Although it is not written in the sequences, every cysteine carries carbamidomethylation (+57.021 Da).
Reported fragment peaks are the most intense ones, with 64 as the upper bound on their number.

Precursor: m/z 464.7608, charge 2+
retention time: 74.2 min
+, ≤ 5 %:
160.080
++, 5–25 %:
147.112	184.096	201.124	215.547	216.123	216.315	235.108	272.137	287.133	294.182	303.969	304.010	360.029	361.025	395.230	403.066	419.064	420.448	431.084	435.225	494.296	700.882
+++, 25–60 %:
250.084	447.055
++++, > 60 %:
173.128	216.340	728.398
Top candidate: SLSFVTFK
How sure: firm
Theoretical neutral mass: 927.5066 Da
Precursor mass error: +0.5 ppm
Intensity explained: 46%
Protein match: RD3 domain-containing protein (wu:fk56e01, A3KNK2)
Residues: 151-158
Neutral mass: 927.507 Da
Residues whose order the peaks leave open: S1-L2, S3-F4
Ion assignments:
147.112,y1
173.128,a2
201.124,b2
235.108,internal-SF
294.182,y2
395.230,y3
435.225,b4
494.296,y4
728.398,y6

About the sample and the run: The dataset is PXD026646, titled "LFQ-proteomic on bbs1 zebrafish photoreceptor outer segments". The sample originates from Danio rerio. Experimental condition: material: photoreceptor outer segments (retina); genotype: bbs1 knockout; time: adult, 5 months; extract: sucrose gradient enriched outer segments. The protease here was trypsin. Fragmentation was carried out by HCD, with Q Exactive HF as the instrument.